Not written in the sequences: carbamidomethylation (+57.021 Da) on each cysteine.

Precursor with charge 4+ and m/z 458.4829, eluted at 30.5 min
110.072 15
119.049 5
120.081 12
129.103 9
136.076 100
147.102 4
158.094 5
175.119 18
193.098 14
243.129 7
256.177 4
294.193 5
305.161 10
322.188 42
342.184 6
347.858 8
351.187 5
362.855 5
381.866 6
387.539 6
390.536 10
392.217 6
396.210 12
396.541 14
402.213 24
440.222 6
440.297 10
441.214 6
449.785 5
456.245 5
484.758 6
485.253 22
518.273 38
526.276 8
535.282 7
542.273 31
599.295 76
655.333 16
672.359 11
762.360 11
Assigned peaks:
| m/z | ion |
|---|---|
| 110.072 | immonium H |
| 120.081 | b_2-NH3^2+ |
| 136.076 | immonium Y |
| 158.094 | y_1-NH3 |
| 175.119 | y_1 |
| 243.129 | y_3^2+ |
| 256.177 | b_2 |
| 305.161 | y_2-NH3 |
| 322.188 | y_2 |
| 392.217 | b_6^2+ |
| 456.245 | b_7^2+ |
| 484.758 | b_8^2+ |
| 485.253 | y_3 |
| 518.273 | b_4 |
| 526.276 | b_9-H2O^2+ |
| 535.282 | b_9^2+ |
| 542.273 | y_4 |
| 599.295 | y_5 |
| 655.333 | b_5 |
| 762.360 | y_6 |
Proposed peptide: RVFDHKQGTYGGYFR, probability 0.99
PTMs: none; Chemical formula: C84H119N25O22; Theoretical neutral mass: 1829.8962 Da; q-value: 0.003; Measured neutral mass: 1829.902 Da

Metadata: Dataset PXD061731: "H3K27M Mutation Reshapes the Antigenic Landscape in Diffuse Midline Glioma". Biological source: Homo sapiens. Conditions of this sample: strain: BT245; material: cells; genotype: H3K27M mutant (parental); health: diffuse midline glioma, H3K27-altered; treatment: untreated; medium: tumour stem medium; extract: HLA class I immunoprecipitation (W6/32). Sample preparation did not include digestion with a protease. The instrument was Orbitrap Exploris 480, and the fragmentation method was HCD.